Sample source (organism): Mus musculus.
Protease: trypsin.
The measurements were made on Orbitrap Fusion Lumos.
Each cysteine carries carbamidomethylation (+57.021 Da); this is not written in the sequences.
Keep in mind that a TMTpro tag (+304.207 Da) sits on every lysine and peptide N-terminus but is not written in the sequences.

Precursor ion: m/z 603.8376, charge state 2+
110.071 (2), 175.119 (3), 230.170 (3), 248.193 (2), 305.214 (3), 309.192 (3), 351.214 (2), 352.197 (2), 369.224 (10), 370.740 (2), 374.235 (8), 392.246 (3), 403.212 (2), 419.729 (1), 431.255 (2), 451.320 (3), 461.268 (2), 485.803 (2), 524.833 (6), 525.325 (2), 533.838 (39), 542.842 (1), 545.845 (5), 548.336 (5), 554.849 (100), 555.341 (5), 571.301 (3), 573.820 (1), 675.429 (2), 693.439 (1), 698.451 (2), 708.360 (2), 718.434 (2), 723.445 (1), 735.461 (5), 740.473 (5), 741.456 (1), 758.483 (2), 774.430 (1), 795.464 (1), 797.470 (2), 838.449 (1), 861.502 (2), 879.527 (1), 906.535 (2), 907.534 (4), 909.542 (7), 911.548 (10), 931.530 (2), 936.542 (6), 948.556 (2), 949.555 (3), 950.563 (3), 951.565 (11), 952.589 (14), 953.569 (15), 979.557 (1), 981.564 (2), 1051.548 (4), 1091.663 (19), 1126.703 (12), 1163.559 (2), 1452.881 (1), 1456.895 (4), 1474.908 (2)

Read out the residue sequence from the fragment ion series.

The neutral mass calculated from the precursor m/z 603.8376 and charge 2+ is 1205.661 Da.

The y series is read from the C-terminus and starts from water plus a proton (19.018):
y1 175.119: +156.101 = R
y3 369.224: +194.105 = a mass that would fit P + P
y4 525.325: +156.101 = R
y6 735.461: +210.136 = a gap that fits L/I + P (order open)
Gap from the last y ion to MH+: 471.21 = S(+79.97) with the terminal +304.21

The steps fix S[Phospho](210.136 Da)R(194.105 Da)R, where a mass stands for residues that they leave open.

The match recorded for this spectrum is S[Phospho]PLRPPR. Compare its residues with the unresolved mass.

210.136: PL, 210.137 by calculation
194.105: PP, 194.106 by calculation
Peptide mass: 1205.661 Da (calculated).

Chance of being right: 98%
Matched peaks: precursor-H3PO4++ = 554.85 | y3 = 369.22 | y6 = 735.46 | b4-H3PO4 = 740.47 | y1 = 175.12 | intact tag = 305.21 | y6-NH3 = 718.43 | y4 = 525.33 | b4-H3PO4++ = 370.74 | y3-H2O = 351.21 | y3-NH3 = 352.20 | b4 = 838.45 | b4++ = 419.73